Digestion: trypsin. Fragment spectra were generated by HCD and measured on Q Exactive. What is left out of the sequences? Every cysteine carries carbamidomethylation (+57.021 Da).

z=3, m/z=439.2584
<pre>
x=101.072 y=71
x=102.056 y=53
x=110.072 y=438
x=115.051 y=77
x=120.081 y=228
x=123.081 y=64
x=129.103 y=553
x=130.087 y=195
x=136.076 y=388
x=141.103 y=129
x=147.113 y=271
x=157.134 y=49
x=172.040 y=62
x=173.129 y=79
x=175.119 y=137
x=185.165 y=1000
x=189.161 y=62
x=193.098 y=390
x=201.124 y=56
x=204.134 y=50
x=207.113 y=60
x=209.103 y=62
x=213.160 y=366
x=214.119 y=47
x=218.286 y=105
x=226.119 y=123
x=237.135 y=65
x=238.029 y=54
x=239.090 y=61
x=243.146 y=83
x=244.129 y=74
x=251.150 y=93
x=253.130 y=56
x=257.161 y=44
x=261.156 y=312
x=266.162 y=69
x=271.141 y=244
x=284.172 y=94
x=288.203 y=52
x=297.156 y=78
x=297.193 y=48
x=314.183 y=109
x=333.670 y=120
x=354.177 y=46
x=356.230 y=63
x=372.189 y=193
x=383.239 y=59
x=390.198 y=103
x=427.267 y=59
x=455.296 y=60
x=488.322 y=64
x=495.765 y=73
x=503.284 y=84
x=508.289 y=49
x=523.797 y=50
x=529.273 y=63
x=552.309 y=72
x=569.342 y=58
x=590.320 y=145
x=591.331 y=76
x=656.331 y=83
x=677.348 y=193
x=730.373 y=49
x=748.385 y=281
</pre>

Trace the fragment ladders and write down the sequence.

Since the precursor at m/z 439.2584 has charge 3+, its neutral mass is 1314.753 Da.

Beginning at water plus a proton (19.018), read the y ions from the C-terminus:
y1 147.113: +128.095 = K
y2 261.156: +114.043 = N
y3 390.198: +129.042 = E
y4 503.284: +113.086 = L/I
y5 590.320: +87.036 = S
y6 677.348: +87.028 = S
y7 748.385: +71.037 = A
From the last y ion to the whole peptide (MH+): 567.38 = residues left unassigned

That gives (567.38 Da)ASSLENK; these steps do not settle the rest. L is written for L/I.

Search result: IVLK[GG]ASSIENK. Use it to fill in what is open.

Gap 567.38 -> IVLK[GG] (567.374)
Its calculated mass is 1314.751 Da, and the precursor gives 1314.753.

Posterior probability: 0.99
Peaks accounted for:
* 147.113 = y1+ +K
* 261.156 = y2+ +N
* 390.198 = y3+ +E
* 503.284 = y4+ +I
* 590.320 = y5+ +S
* 677.348 = y6+ +S
* 748.385 = y7+ +A
* 495.765 = y8++ +K[GG]
* 552.309 = y9++ +L
* 213.160 = b2+ +IV
* 129.103 = y1-H2O+
* 130.087 = y1-NH3+
* 243.146 = y2-H2O+
* 244.129 = y2-NH3+
* 372.189 = y3-H2O+
* 730.373 = y7-H2O+
* 185.165 = a2+
* 427.267 = internal LK[GG]A
* 455.296 = internal VLK[GG]
* 102.056 = imm E